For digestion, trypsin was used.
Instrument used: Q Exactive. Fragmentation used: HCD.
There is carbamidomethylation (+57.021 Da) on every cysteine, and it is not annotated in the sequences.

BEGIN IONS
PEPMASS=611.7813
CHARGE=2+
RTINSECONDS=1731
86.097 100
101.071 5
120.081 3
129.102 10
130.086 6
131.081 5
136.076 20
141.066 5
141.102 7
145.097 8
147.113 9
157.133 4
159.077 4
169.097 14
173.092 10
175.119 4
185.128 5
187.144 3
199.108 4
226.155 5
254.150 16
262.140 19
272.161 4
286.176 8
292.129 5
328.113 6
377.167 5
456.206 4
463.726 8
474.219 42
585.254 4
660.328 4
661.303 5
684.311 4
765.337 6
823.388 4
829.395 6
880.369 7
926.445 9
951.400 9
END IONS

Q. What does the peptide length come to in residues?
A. 11 residues in total.

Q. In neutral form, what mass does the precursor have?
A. It comes to 1221.548 Da, via (m/z − 1.00728) × 2.

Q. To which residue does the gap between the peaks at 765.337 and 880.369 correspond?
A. The two peaks differ by 115.032; this matches aspartate (D), residue mass 115.027.

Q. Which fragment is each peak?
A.
147.11	y1+ +K
262.14	y2+ +D
377.17	y3+ +D
474.22	y4+ +P
765.34	y6+ +YQ
880.37	y7+ +D
951.40	y8+ +A
159.08	b2+ +GT
272.16	b3+ +I
129.10	y1-H2O+
130.09	y1-NH3+
456.21	y4-H2O+
585.25	y5-NH3+
141.07	b2-H2O+
254.15	b3-H2O+
131.08	a2+
157.13	IA-CO internal
185.13	IA internal
286.18	TIA internal
292.13	YQ internal
328.11	PDD internal
86.10	imm L/I
101.07	imm Q
136.08	imm Y

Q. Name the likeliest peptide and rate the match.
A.
- GTIADYQPDDK	confident, 99%

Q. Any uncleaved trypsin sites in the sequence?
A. None were missed.